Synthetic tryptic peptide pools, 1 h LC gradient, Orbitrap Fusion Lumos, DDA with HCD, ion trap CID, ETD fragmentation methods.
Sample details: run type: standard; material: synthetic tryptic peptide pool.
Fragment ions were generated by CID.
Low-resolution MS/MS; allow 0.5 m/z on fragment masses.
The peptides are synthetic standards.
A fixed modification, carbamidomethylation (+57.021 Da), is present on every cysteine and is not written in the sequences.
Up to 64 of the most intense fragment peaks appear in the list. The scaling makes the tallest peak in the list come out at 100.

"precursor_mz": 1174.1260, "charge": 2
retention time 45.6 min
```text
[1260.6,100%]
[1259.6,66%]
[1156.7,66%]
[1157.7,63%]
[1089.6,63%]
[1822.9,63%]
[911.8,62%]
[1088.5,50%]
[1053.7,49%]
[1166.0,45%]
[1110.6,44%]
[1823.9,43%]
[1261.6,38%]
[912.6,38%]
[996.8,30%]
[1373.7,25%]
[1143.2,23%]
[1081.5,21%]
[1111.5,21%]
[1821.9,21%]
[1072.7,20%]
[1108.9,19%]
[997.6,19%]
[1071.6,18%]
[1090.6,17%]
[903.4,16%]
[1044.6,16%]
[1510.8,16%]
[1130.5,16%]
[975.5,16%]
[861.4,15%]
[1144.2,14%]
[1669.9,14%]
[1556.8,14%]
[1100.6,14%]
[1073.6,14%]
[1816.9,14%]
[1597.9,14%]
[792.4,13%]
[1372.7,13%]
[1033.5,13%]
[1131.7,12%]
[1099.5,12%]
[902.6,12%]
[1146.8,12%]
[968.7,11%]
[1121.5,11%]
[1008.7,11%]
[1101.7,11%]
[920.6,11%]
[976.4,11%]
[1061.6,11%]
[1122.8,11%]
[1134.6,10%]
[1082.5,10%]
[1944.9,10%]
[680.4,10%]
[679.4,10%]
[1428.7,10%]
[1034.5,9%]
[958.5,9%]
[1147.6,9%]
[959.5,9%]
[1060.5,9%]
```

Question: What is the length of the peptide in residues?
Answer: The peptide is 21 residues long.

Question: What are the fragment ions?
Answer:
679.4,y6
792.4,y7
920.6,y8
1033.5,y9
1259.6,y11
1372.7,y12
1821.9,y16
911.8,y16 2+
968.7,y17 2+
1053.7,y19 2+
975.5,b9
1088.5,b10
1072.7,b19 2+
903.4,y8-NH3
958.5,b9-NH3
1071.6,b10-NH3
1166.0,p-NH3 2+
976.4,b9 isotope
1034.5,y9 isotope

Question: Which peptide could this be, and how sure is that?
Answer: QLGLNPQSHLPELQLFQAEGK (confidence 99%)

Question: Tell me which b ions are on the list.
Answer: b9, b10 and b19.

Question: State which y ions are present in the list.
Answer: y6, y7, y8, y9, y11, y12, y16, y17 and y19.